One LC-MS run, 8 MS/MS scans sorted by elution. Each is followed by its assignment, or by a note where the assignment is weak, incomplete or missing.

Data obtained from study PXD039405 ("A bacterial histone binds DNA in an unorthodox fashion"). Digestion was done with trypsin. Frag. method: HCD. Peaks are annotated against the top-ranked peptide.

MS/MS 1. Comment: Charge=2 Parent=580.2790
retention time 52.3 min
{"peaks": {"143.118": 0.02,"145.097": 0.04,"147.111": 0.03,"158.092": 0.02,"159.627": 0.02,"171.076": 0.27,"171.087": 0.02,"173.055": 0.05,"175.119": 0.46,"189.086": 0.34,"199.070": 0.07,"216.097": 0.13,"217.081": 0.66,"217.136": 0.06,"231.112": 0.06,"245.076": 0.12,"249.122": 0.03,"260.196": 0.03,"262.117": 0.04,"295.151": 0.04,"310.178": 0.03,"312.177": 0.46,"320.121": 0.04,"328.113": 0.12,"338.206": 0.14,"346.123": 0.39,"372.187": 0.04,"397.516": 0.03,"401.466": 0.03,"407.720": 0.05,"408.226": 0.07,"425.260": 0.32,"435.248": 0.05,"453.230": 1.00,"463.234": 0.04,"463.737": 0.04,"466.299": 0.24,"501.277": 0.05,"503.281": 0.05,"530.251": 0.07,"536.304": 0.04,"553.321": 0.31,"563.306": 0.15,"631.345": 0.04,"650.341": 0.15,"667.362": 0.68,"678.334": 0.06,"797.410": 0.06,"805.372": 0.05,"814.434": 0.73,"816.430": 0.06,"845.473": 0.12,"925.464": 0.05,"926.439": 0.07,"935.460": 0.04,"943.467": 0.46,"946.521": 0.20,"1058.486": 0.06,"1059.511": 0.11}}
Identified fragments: 175.119 is y1, 312.177 is y2, 425.260 is y3, 553.321 is y4, 667.362 is y5, 814.434 is y6, 407.720 is y6^2, 943.467 is y7, 1058.486 is y8, 217.081 is b2, 346.123 is b3, 158.092 is y1-NH3, 295.151 is y2-NH3, 536.304 is y4-NH3, 650.341 is y5-NH3, 797.410 is y6-NH3, 925.464 is y7-H2O, 926.439 is y7-NH3, 463.234 is y7-H2O^2, 199.070 is b2-H2O, 328.113 is b3-H2O, 189.086 is a2, 245.076 is internal-DE, 262.117 is internal-FN, 463.737 is y7-H2O^2+i
Putative peptide: TDEFNQLHR
ID confidence: almost certain
Modified residues: none; Calculated monoisotopic mass: 1158.5418 Da; Error: +1.4 ppm; Cleavages seen: 8 of 8; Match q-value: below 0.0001

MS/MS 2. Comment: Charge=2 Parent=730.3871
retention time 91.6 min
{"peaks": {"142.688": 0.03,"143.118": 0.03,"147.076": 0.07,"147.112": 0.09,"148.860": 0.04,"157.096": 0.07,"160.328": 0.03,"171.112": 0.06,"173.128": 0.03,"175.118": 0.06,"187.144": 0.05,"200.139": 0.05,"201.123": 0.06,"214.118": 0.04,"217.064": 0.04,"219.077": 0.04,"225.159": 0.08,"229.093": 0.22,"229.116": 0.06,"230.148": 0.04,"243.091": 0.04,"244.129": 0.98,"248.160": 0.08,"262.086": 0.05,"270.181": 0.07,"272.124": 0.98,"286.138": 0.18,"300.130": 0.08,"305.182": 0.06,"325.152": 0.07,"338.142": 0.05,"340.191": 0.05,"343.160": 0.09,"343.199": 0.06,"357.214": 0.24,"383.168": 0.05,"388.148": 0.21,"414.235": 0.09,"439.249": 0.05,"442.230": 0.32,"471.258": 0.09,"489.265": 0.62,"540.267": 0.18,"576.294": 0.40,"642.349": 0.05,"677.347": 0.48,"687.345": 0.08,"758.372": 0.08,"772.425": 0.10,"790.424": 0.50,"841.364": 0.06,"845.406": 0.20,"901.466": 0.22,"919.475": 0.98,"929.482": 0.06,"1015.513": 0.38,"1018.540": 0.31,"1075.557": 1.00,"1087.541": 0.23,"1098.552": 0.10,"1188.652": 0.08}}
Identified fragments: 147.112 is y1, 248.160 is y2, 305.182 is y3, 489.265 is y5, 576.294 is y6, 677.347 is y7, 790.424 is y8, 919.475 is y9, 1018.540 is y10, 1075.557 is y11, 1188.652 is y12, 157.096 is b2, 272.124 is b3, 442.230 is b5, 230.148 is y2-H2O, 471.258 is y5-H2O, 772.425 is y8-H2O, 901.466 is y9-H2O, 244.129 is a3, 414.235 is a5, 143.118 is internal-LG-CO, 171.112 is internal-LG, 201.123 is internal-DL-CO, 229.116 is internal-DL, 270.181 is internal-LGV, 286.138 is internal-GDL, 343.160 is internal-GDLG
Putative peptide: VGDLGVELTSPSGTK
ID confidence: almost certain
Modified residues: none; Calculated monoisotopic mass: 1458.7566 Da; Error: +2.1 ppm; Cleavages seen: 12 of 14; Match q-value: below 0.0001; Source protein: Serine protease (B9G79_16490, A0A1Z3NDM2); Residues: 493-507
Likely also present: GGNAM(+15.99)GLSAFYETK (2+, m/z 731.34): 229.093 is b3, 300.130 is b4, 540.267 is y4, 758.372 is y6, 845.406 is y7, 1015.513 is y9

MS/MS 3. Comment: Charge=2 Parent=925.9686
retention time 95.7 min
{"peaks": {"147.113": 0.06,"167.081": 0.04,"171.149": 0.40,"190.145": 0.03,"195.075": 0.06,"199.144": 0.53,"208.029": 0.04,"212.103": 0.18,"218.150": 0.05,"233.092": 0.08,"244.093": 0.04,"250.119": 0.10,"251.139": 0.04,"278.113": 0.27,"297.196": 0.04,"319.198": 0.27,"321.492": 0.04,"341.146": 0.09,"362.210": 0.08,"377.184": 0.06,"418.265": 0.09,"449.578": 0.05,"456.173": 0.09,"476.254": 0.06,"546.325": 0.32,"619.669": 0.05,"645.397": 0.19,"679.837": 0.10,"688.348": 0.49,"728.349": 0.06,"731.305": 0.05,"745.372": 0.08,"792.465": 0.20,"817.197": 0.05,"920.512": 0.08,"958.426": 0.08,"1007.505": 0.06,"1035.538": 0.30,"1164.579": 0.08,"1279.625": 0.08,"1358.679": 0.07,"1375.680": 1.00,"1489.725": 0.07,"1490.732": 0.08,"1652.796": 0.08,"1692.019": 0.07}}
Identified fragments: 147.113 is y1, 218.150 is y2, 319.198 is y3, 418.265 is y4, 546.325 is y5, 645.397 is y6, 792.465 is y7, 920.512 is y8, 1035.538 is y9, 1164.579 is y10, 1375.680 is y12, 688.348 is y12^2, 1489.725 is y13, 745.372 is y13^2, 1652.796 is y14, 199.144 is b2, 362.210 is b3, 476.254 is b4, 1358.679 is y12-NH3, 679.837 is y12-NH3^2, 171.149 is a2, 212.103 is internal-NP, 244.093 is internal-NE, 250.119 is internal-YN-CO, 278.113 is internal-YN, 341.146 is internal-PNE, 377.184 is internal-VYN, 456.173 is internal-PNED, 1490.732 is y13+i
Putative peptide: VVYNPNEDQFVQVTAK
ID confidence: almost certain
Modified residues: none; Calculated monoisotopic mass: 1849.9210 Da; Error: +0.9 ppm; Cleavages seen: 13 of 15; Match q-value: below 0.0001; Source protein: Isoleucine--tRNA ligase (ileS, Q6MKX0); Residues: 869-884

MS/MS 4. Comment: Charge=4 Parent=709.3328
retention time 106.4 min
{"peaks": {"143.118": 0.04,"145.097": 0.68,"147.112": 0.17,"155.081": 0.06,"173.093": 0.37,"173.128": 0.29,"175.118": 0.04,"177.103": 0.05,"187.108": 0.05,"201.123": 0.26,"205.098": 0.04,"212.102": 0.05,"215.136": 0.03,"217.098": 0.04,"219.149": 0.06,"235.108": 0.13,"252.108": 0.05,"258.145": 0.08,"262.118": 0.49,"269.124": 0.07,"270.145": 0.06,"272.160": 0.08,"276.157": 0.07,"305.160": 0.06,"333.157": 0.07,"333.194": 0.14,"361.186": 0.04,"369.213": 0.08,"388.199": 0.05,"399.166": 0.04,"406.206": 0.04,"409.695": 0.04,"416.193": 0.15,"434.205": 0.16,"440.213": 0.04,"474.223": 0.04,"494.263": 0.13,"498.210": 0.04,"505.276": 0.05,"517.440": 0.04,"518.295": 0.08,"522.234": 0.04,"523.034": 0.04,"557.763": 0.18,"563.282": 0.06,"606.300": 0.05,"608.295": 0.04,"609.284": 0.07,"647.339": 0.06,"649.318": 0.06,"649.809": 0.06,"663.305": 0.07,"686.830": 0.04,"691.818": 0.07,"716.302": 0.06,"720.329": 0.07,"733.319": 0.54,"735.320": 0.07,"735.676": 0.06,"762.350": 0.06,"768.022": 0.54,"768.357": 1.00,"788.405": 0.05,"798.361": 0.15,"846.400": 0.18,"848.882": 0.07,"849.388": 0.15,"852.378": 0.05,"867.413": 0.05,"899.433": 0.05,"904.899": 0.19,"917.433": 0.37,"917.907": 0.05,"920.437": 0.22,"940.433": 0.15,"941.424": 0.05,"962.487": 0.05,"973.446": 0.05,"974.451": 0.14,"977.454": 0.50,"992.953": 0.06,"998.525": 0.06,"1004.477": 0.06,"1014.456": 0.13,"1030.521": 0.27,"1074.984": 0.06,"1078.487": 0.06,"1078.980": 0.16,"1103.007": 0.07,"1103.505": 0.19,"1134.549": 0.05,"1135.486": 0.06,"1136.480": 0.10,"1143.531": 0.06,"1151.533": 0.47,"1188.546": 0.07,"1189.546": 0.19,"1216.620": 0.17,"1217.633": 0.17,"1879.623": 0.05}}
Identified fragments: 147.112 is y1, 276.157 is y2, 494.263 is y4, 609.284 is y5, 920.437 is y8, 977.454 is y9, 557.763 is y10^2, 848.882 is y15^2, 1103.007 is y21^2, 735.676 is y21^3, 1151.533 is y22^2, 768.022 is y22^3, 173.093 is b2, 434.205 is b5, 258.145 is y2-H2O, 155.081 is b2-H2O, 212.102 is b3-H2O, 269.124 is b4-H2O, 416.193 is b5-H2O, 145.097 is a2, 406.206 is a5, 262.118 is internal-GGF, 333.157 is internal-AGGF, 361.186 is internal-GGFV, 768.357 is y22^3+i
Putative peptide: TAGGFVPGGGSLHNFYSAHGPDVDAFEK
ID confidence: highly likely
Modified residues: none; Calculated monoisotopic mass: 2833.3096 Da; Error: -2.6 ppm; Cleavages seen: 12 of 27; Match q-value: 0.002

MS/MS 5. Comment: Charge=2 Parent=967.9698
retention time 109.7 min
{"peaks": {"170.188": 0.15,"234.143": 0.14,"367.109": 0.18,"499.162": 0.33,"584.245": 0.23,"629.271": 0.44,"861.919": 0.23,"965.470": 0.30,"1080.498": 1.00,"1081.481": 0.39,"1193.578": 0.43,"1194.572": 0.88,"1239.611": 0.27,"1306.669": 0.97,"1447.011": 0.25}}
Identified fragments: 965.470 is y10, 1080.498 is y11, 1193.578 is y12, 1306.669 is y13, 629.271 is b6, 499.162 is b5-NH3
Putative peptide: SPGC(+57.02)NILIDTGNGGDFVAK
ID confidence: about even

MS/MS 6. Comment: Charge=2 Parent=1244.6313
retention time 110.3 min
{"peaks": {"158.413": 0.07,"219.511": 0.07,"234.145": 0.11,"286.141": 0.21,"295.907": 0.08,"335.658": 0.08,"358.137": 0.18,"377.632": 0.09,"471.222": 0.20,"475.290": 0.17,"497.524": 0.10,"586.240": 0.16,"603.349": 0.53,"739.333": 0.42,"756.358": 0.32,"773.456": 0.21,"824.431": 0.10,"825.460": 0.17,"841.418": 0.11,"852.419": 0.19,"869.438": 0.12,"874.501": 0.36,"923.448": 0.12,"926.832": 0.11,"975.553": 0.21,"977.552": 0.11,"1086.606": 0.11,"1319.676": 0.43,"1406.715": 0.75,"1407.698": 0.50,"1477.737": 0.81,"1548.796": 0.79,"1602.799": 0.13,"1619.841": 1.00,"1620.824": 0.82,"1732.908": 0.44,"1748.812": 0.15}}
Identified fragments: 234.145 is y2, 475.290 is y4, 603.349 is y5, 773.456 is y7, 874.501 is y8, 975.553 is y9, 1319.676 is y12, 1406.715 is y13, 1477.737 is y14, 1548.796 is y15, 1619.841 is y16, 1732.908 is y17, 286.141 is b3, 756.358 is b7, 869.438 is b8, 1602.799 is y16-NH3, 739.333 is b7-NH3, 852.419 is b8-NH3, 923.448 is b9-NH3, 358.137 is internal-NNE, 471.222 is internal-LNNE
Putative peptide: VADLNNEIAAASSEQTTGIQQISK
ID confidence: almost certain
Modified residues: none; Calculated monoisotopic mass: 2487.2453 Da; Error: +1.1 ppm; Cleavages seen: 13 of 23; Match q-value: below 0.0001; Source protein: Chemotaxis protein (B9G79_09725, A0A1Z3N8P6); Residues: 415-438

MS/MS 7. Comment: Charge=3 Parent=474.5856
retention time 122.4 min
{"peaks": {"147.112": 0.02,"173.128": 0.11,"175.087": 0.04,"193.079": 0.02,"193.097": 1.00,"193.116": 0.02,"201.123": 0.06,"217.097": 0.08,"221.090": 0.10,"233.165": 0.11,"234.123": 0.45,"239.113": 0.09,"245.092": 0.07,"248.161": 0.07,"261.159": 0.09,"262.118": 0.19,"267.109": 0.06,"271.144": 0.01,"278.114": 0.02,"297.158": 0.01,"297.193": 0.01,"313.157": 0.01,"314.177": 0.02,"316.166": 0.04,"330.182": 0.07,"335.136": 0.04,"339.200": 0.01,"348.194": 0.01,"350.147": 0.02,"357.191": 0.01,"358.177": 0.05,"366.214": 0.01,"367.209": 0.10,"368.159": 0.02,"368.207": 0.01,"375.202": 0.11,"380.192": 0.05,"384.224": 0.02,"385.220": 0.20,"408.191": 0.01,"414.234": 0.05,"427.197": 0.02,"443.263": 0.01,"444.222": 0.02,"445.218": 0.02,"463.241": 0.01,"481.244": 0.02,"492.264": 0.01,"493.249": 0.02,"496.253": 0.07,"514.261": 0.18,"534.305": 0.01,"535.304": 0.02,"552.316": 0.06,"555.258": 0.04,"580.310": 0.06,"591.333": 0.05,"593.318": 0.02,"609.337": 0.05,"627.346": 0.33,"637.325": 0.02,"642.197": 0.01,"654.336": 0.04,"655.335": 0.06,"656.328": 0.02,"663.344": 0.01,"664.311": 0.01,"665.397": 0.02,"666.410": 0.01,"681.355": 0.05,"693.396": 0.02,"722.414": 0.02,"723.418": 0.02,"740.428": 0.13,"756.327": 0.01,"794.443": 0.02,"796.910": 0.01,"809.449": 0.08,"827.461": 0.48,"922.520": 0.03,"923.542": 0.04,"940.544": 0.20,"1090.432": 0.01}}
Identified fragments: 147.112 is y1, 248.161 is y2, 385.220 is y3, 193.116 is y3^2, 514.261 is y4, 627.346 is y5, 314.177 is y5^2, 740.428 is y6, 827.461 is y7, 414.234 is y7^2, 940.544 is y8, 221.090 is b2, 335.136 is b3, 367.209 is y3-H2O, 496.253 is y4-H2O, 609.337 is y5-H2O, 722.414 is y6-H2O, 809.449 is y7-H2O, 535.304 is y9-H2O^2, 664.311 is b6-H2O, 193.097 is a2, 173.128 is internal-LS-CO, 201.123 is internal-LS, 233.165 is internal-FL-CO, 234.123 is internal-NF-CO, 239.113 is internal-HT, 261.159 is internal-FL, 262.118 is internal-NF, 267.109 is internal-EH, 278.114 is internal-YN, 330.182 is internal-FLS-H2O, 348.194 is internal-FLS, 350.147 is internal-EHT-H2O, 368.159 is internal-EHT, 375.202 is internal-NFL, 380.192 is internal-LEH
Putative peptide: GYNFLSILEHTK
ID confidence: almost certain
Modified residues: none; Calculated monoisotopic mass: 1420.7351 Da; Error: -0.1 ppm; Cleavages seen: 10 of 11; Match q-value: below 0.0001; Source protein: Uncharacterized protein (B9G79_06620, A0A1Z3N712); Residues: 331-342

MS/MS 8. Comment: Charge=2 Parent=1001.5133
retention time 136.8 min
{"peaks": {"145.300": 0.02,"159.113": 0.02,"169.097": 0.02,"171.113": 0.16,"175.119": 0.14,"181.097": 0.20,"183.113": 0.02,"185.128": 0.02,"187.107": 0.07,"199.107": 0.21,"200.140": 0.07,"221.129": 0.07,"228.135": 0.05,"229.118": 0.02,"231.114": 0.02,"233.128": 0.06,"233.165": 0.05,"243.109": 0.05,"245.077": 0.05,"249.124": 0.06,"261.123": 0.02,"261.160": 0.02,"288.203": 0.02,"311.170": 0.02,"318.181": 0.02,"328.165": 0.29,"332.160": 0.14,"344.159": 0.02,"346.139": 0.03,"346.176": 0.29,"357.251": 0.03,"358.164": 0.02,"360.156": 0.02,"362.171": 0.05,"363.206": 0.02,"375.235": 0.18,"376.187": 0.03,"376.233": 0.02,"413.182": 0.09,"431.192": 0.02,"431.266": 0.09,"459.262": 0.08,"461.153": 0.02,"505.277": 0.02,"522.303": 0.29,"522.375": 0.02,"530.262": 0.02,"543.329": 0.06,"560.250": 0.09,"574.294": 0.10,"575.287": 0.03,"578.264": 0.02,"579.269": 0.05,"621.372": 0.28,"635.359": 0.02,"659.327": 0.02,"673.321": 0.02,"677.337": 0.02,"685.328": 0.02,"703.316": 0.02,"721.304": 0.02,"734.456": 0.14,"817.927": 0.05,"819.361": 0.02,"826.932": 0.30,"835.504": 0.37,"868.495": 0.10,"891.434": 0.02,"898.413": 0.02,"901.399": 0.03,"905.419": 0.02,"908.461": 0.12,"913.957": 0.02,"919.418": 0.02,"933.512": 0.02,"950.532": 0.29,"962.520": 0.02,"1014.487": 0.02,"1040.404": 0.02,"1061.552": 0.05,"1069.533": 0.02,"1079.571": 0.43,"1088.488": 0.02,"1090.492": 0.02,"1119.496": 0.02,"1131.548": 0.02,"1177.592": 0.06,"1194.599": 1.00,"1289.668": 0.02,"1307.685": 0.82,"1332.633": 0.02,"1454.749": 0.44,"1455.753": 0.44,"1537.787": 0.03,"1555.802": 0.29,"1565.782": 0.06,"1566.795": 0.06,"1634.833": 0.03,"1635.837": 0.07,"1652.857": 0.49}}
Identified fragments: 175.119 is y1, 288.203 is y2, 375.235 is y3, 522.303 is y4, 621.372 is y5, 734.456 is y6, 835.504 is y7, 950.532 is y8, 1079.571 is y9, 1194.599 is y10, 1307.685 is y11, 1454.749 is y12, 1555.802 is y13, 1652.857 is y14, 826.932 is y14^2, 908.461 is y15^2, 187.107 is b2, 505.277 is y4-NH3, 933.512 is y8-NH3, 1289.668 is y11-H2O, 1537.787 is y13-H2O, 1634.833 is y14-H2O, 1635.837 is y14-NH3, 817.927 is y14-H2O^2, 169.097 is b2-H2O, 332.160 is b3-H2O, 530.262 is b5-H2O, 159.113 is a2, 171.113 is internal-PT-CO, 181.097 is internal-PT-H2O, 199.107 is internal-PT, 221.129 is internal-TF-CO, 229.118 is internal-LD, 231.114 is internal-TF-H2O, 233.128 is internal-YP-CO, 233.165 is internal-FL-CO, 245.077 is internal-DE, 249.124 is internal-TF, 261.123 is internal-YP, 261.160 is internal-FL, 328.165 is internal-PTF-H2O, 344.159 is internal-YPT-H2O, 346.176 is internal-PTF, 358.164 is internal-LDE, 362.171 is internal-YPT, 376.187 is internal-FLD, 459.262 is internal-PTFL, 461.153 is internal-DEDT, 1455.753 is y12+i
Putative peptide: VSYPTFLDEDTIVFSLR
ID confidence: almost certain
Modified residues: none; Calculated monoisotopic mass: 2001.0095 Da; Error: +1.3 ppm; Cleavages seen: 15 of 16; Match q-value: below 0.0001; Source protein: TolB protein (B9G79_15270, A0A1Z3NBI1); Residues: 474-490